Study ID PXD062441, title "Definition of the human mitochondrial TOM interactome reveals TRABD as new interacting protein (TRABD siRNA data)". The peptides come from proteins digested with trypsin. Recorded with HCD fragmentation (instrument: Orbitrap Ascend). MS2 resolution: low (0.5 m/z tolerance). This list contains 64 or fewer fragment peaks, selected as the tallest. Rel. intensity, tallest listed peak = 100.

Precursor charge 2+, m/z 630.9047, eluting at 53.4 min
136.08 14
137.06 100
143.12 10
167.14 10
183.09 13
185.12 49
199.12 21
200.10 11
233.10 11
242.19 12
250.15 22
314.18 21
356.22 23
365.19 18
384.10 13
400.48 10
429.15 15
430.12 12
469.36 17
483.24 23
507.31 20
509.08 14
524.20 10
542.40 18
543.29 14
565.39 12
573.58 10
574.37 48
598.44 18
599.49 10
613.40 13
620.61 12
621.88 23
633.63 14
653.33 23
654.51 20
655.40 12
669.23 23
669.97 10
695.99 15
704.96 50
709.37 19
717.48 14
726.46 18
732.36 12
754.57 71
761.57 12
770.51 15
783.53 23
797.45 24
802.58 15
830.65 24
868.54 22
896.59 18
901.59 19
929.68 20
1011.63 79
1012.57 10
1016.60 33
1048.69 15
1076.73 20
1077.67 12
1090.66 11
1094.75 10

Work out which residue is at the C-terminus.
R = arginine.

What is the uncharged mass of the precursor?
Mass (neutral) 1259.795 Da, computed as (m/z − 1.00728) × 2.

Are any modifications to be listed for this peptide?
Yes. On the peptide: a heavy SILAC label on R4 and a heavy SILAC label on R10.

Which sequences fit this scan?
LINR[Label:13C(6)15N(4)]PIIVFR[Label:13C(6)15N(4)]
Confidence in the match: 0.99
Lower-ranked matches: none close

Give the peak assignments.
ion	m/z
y1-H2O	167.14
y1	185.12
b4	507.31
y9²⁺	574.37
parent-H2O²⁺	621.88
b6	717.48
y6	754.57
a7	802.58
b7	830.65
b8	929.68
a9	1048.69
b9	1076.73
b9 13C	1077.67

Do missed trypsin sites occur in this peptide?
None were missed.

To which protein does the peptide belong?
Fascin (FSCN1, Q16658), residues 380 to 389.